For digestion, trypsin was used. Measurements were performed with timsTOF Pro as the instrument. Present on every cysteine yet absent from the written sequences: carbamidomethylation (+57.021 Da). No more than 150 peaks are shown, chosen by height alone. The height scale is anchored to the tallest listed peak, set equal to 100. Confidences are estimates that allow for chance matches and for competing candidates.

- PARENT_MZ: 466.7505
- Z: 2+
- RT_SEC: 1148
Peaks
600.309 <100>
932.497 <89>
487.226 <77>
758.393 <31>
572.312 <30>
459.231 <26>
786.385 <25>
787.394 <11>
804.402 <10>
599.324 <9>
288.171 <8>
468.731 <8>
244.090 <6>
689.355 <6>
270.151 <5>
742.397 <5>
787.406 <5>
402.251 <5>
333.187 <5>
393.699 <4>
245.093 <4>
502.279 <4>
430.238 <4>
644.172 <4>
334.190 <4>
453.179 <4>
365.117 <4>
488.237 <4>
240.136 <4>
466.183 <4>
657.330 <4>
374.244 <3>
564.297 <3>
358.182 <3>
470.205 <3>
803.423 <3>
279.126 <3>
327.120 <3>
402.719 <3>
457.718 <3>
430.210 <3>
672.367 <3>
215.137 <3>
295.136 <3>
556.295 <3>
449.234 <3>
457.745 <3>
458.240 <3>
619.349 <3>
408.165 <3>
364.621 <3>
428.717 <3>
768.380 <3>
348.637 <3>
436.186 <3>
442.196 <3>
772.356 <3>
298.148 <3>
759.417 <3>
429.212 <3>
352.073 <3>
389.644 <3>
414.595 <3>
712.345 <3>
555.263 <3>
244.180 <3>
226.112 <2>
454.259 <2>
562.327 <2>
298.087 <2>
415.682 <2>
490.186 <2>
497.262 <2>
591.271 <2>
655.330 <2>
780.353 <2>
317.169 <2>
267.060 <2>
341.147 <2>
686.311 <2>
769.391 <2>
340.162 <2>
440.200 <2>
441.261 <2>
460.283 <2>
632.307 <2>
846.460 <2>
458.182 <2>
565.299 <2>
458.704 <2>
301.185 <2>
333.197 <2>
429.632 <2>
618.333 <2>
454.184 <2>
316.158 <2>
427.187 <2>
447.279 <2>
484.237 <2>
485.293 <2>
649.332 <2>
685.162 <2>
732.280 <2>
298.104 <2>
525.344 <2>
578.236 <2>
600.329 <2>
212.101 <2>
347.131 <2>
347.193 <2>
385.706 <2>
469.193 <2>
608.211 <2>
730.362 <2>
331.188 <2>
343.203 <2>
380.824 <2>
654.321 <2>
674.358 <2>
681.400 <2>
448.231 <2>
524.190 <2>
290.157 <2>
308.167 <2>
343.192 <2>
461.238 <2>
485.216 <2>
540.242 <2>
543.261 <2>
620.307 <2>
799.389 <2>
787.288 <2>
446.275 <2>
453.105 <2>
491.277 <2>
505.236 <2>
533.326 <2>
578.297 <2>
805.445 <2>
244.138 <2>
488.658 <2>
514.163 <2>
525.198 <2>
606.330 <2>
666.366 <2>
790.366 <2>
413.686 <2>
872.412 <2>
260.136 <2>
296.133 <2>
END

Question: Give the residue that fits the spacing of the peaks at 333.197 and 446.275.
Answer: The spacing of 113.078 matches leucine or isoleucine (L/I), whose residue mass is 113.084.

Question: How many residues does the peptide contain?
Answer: 7 amino acid residues.

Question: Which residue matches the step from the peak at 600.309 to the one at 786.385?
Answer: The residue matching the gap of 186.076 is tryptophan (W), residue mass 186.079.

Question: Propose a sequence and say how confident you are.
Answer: SRNELWK (confidence 0.90)

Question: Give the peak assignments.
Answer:
ion	m/z
b2	244.14
y2	333.20
b3	358.18
b6^2+	393.70
internal ELW	429.21
y3	446.28
prec-H2O^2+	457.75
prec-NH3^2+	458.24
a4	459.23
b4-NH3	470.21
b4	487.23
a5	572.31
b5	600.31
y5	689.36
a6	758.39
b6-H2O	768.38
b6	786.39
b6 isotope	787.39
prec	932.50

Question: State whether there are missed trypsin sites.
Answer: 1 altogether: after R2.

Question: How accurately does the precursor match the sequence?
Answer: The mass error is -1.2 ppm, as the calculated m/z is 466.7511.